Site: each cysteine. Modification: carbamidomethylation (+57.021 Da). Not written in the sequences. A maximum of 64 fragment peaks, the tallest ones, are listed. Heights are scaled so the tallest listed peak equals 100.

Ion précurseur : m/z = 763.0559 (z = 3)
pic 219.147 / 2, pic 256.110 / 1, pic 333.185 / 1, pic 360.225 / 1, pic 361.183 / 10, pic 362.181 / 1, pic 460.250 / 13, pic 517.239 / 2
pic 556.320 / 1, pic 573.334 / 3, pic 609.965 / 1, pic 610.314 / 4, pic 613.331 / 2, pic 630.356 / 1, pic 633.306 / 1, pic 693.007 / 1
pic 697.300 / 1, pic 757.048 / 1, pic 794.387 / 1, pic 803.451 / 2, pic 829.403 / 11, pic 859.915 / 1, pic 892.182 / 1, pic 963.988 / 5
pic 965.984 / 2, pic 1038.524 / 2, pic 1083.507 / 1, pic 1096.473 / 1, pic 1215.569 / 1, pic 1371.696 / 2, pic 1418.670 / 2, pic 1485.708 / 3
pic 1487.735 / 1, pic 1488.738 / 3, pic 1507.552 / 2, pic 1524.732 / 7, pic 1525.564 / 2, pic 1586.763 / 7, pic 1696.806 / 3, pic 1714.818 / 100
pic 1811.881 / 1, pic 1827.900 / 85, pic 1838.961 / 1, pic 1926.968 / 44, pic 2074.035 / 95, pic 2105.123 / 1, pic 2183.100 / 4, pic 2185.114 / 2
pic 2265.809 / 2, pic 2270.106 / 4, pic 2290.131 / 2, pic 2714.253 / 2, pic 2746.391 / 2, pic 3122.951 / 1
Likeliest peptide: NVFVIGATNRPEQLDNALCR (almost certain, 99%)
Modifications: only the fixed ones; Chemical formula: C97H159N31O31S; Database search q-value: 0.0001; Protein match: Cell division control protein 48 (PDIGIT_LOCUS14113, A0A9W4XYZ5); Location: 634-653; Protein's organism: Periconia digitata; Observed mass: 2286.146 Da
Fragment assignments: y5 = 633.306; y10 = 1215.569; y12 = 1485.708; y13 = 1586.763; y14^2 = 829.403; y15 = 1714.818; y16 = 1827.900; y17 = 1926.968; y17^2 = 963.988; y18 = 2074.035; b3 = 361.183; b4 = 460.250; b5 = 573.334; b6 = 630.356; y15-18 = 1696.806; b6-17 = 613.331; a3 = 333.185; prec-18^3 = 757.048; internal-FVI = 360.225

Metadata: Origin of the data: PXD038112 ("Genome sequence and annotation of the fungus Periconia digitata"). Taxonomy: Periconia digitata. Recorded for this sample: strain: Y3 (CNCM I-4278); material: mycelium. The enzyme used for digestion was trypsin. Tandem mass spectra were obtained on timsTOF Pro.